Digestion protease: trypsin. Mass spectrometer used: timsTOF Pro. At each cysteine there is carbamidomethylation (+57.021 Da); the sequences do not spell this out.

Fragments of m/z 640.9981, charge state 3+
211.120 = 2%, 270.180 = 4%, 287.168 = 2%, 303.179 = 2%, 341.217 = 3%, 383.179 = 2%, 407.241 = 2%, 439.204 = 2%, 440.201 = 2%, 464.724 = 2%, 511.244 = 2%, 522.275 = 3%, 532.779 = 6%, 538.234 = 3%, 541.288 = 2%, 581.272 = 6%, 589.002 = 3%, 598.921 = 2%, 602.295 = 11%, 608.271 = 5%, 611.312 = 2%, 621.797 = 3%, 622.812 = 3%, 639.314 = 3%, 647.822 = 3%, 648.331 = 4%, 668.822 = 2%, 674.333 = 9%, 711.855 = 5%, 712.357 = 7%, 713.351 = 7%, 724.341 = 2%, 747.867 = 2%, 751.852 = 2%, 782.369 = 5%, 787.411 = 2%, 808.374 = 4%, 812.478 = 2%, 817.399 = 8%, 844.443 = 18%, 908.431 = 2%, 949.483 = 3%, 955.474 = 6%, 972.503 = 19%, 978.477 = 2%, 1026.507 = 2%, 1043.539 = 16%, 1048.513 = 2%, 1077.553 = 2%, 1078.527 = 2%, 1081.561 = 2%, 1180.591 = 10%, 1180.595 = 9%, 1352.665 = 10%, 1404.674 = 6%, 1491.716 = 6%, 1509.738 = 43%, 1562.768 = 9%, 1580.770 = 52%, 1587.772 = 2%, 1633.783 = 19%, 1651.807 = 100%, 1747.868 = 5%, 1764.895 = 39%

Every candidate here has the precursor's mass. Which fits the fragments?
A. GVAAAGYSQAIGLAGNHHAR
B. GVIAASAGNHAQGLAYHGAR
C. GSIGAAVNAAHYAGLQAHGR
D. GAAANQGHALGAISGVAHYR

Which one? B, GVIAASAGNHAQGLAYHGAR. Matched b and y ions by option: 2 for A, 18 for B, 3 for C and 0 for D.

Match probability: 99%
Interpreted peaks: {"270.180": "b3", "303.179": "y3", "341.217": "b4", "522.275": "y10^2+", "639.314": "y12-NH3^2+", "647.822": "y12^2+", "674.333": "y6", "711.855": "y14^2+", "712.357": "y14^2+ isotope", "782.369": "y16-NH3^2+", "787.411": "y7", "817.399": "y17-H2O^2+", "844.443": "y8", "949.483": "b11", "955.474": "y9-NH3", "972.503": "y9", "1026.507": "y10-NH3", "1043.539": "y10", "1077.553": "b12", "1180.595": "y11", "1491.716": "y15-H2O", "1509.738": "y15", "1562.768": "y16-H2O", "1580.770": "y16", "1633.783": "y17-H2O", "1651.807": "y17", "1747.868": "y18-NH3", "1764.895": "y18"}